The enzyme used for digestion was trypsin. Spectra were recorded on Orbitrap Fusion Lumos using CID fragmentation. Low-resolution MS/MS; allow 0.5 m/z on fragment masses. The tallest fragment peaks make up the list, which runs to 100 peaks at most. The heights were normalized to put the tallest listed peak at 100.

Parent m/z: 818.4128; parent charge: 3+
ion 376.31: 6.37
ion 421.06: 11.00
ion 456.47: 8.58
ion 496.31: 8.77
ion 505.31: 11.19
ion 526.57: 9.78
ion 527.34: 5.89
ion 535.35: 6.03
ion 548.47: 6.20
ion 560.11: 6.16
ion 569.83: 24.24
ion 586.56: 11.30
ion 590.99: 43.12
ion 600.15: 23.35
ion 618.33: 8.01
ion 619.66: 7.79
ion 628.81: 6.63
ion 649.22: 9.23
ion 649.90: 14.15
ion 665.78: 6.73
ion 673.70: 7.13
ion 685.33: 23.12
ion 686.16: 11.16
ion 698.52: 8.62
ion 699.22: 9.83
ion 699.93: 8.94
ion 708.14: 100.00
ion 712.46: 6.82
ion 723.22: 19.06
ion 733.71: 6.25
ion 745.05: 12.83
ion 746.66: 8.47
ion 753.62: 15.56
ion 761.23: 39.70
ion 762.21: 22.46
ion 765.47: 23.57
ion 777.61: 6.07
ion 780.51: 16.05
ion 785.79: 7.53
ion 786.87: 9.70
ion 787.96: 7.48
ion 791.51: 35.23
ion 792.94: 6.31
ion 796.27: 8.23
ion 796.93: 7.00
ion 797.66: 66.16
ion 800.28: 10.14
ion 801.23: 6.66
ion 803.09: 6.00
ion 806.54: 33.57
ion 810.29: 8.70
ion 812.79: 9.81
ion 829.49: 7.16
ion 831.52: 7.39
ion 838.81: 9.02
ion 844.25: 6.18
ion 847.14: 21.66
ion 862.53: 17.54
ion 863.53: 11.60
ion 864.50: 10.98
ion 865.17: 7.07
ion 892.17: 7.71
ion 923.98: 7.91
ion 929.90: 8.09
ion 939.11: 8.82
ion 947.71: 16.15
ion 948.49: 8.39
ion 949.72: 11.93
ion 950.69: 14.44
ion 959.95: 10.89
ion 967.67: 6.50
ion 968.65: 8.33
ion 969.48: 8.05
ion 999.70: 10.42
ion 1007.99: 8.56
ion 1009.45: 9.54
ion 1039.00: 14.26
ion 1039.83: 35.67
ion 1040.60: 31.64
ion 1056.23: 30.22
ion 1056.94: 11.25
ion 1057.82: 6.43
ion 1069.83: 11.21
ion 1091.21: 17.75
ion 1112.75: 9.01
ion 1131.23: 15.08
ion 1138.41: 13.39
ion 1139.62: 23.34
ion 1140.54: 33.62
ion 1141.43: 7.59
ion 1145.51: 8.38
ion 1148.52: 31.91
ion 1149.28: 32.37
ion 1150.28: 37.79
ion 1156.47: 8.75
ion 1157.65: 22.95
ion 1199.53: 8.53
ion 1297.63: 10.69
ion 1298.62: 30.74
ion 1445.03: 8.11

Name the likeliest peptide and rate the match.
(tmt)-VINEPGETEVFM(ox)TPQDFVR, 0.99

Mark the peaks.
421.06 y3
761.23 y6
862.53 y7
1009.45 y8
505.31 y8 2+
1156.47 y9
949.72 y16 2+
685.33 b4
968.65 b7
600.15 b9 2+
1297.63 b10
649.22 b10 2+
723.22 b11 2+
796.27 b12 2+
847.14 b13 2+
1140.54 b18 2+
844.25 y7-H2O
765.47 b5-NH3
590.99 b9-H2O 2+
1007.99 b16-H2O 2+
1131.23 b18-H2O 2+
686.16 b4 isotope
762.21 y6 isotope
863.53 y7 isotope

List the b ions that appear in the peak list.
b4, b7, b9, b10, b11, b12, b13 and b18.